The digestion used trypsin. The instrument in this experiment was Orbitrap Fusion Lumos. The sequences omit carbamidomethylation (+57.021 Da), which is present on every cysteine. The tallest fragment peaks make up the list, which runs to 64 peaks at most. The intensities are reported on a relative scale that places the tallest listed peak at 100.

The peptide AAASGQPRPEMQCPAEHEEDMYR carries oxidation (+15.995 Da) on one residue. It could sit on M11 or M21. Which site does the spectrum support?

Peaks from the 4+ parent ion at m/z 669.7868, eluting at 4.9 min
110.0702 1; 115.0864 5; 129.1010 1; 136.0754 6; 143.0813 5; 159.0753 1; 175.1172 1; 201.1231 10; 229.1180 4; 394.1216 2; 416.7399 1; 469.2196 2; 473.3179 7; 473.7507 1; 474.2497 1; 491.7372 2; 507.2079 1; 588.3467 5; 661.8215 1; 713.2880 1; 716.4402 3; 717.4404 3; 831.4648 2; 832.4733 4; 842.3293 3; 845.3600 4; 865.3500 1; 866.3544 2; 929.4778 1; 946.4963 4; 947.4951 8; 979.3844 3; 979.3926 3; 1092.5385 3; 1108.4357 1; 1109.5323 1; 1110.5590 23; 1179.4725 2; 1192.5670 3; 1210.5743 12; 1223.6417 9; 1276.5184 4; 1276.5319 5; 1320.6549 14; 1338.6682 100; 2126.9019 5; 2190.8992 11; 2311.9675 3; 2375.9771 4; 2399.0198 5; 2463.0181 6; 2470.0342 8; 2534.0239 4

The site turns out to be M11: AAASGQPRPEM(+15.99)QCPAEHEEDMYR. It is M11, and not M21, that fits y6+ at 842.3293, y7+ at 979.3926 and y10+ at 1276.5319.

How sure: confident, 99%
What each peak is: y1+ (175.1172), y3+ (469.2196), y5+ (713.2880), y6+ (842.3293), y7+ (979.3926), y8+ (1108.4357), y9+ (1179.4725), y10+ (1276.5319), y17+ (2190.8992), y19+ (2375.9771), y20+ (2463.0181), y21+ (2534.0239), y21+++ (845.3600), b2+ (143.0813), y17-CH4SO+ (2126.9019), y19-CH4SO+ (2311.9675), y20-CH4SO+ (2399.0198), y21-CH4SO+ (2470.0342), a2+ (115.0864), immonium H (110.0702), immonium Y (136.0754)